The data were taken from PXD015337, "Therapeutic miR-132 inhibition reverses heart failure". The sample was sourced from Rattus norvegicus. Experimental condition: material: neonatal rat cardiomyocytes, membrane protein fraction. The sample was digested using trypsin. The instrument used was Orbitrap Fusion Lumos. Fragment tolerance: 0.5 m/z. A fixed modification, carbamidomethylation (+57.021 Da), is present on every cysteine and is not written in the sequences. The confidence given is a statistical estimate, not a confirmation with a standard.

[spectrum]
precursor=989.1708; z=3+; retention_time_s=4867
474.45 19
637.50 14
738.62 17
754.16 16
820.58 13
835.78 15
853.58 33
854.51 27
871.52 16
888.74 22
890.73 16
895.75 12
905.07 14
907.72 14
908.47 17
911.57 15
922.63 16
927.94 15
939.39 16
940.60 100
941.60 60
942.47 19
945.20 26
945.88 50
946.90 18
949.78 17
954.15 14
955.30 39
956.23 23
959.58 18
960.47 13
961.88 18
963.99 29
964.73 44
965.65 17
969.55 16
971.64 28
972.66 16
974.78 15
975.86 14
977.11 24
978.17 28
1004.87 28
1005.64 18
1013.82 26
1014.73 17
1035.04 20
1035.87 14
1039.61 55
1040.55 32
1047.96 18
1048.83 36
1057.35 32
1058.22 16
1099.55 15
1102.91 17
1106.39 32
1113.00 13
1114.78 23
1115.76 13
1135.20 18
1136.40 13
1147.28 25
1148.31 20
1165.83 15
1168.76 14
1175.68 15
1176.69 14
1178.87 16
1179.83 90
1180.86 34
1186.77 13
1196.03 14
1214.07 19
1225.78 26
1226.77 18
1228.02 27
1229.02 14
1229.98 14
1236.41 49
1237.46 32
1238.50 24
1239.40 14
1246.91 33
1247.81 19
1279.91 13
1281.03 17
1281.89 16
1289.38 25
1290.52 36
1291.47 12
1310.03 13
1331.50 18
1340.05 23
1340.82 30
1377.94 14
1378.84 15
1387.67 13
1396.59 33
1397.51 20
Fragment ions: y4 (474.45); y5 (637.50); y6 (738.62); y7 (853.58); y8 (940.60); y9 (1039.61); y10 (1168.76); y11 (1225.78); y12 (1340.82); y17++ (974.78); y23++ (1289.38); b13 (1377.94); b18++ (963.99); b19++ (1013.82); b20++ (1057.35); b23++ (1246.91); b24++ (1290.52); b25++ (1340.05); b26++ (1396.59); b9 or b17-H2O++ (890.73); b21++ or b11-NH3 (1114.78); y8 M+1 (941.60); y9 M+1 (1040.55); y11 M+1 (1226.77); b13 M+1 (1378.84)
Peptide: TSSIPGHPLQLFVFTDGEVSDTYSVIR
ID confidence: almost certain
Modified residues: none; Formula: C134H205N33O43; Bonds covered: 15 of 26; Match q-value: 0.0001; Protein: von Willebrand factor A domain-containing protein 5A (Vwa5a, Q75WE7); Position in protein: 379-405; Taxon: Rattus norvegicus; Precursor neutral mass: 2964.491 Da